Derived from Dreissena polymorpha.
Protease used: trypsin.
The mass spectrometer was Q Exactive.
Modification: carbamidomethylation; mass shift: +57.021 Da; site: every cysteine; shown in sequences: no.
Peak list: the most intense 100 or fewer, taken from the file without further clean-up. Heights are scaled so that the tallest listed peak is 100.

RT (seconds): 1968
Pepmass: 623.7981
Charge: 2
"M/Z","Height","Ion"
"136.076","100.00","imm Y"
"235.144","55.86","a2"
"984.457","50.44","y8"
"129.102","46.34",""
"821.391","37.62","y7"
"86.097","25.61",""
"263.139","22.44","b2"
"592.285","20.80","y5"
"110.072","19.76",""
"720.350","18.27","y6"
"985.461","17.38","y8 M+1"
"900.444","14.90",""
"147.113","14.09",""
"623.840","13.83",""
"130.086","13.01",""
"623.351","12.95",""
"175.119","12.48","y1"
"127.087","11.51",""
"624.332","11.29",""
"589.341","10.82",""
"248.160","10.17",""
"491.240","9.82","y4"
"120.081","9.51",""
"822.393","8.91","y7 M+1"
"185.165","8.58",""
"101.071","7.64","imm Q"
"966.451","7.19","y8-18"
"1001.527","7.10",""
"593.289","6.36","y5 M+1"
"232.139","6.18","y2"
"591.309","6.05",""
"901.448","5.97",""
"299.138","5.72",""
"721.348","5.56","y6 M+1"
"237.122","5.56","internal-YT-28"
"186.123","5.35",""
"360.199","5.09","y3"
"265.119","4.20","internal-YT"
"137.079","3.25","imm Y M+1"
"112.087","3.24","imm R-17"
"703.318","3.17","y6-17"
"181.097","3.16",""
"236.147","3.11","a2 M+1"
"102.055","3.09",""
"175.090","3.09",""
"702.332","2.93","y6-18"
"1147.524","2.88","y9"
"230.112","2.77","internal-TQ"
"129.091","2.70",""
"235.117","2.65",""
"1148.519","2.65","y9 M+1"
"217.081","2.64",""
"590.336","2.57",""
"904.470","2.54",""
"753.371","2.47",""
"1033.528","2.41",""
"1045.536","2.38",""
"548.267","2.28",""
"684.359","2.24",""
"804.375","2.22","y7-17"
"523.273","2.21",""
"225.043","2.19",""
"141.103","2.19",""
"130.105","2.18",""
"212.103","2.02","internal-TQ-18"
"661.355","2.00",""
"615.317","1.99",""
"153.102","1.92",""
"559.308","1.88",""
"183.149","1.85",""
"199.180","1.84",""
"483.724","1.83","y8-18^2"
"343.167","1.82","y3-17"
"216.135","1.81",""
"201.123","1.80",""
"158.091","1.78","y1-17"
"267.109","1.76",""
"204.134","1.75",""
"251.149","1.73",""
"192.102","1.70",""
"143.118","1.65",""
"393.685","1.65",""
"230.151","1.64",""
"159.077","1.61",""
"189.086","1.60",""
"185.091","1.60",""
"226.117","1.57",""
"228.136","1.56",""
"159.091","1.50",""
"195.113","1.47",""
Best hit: VYYTQTMQGR
Probability correct: 0.99
Other possibilities: nothing close
Mods: none
Chemical formula: C54H83N15O17S
Calculated monoisotopic mass: 1245.5812 Da
Mass error: +0.4 ppm
Matched intensity: 57%
Protein match: C1q domain-containing protein (DPMN_163973, A0A9D4EUZ5)
Measured neutral mass: 1245.582 Da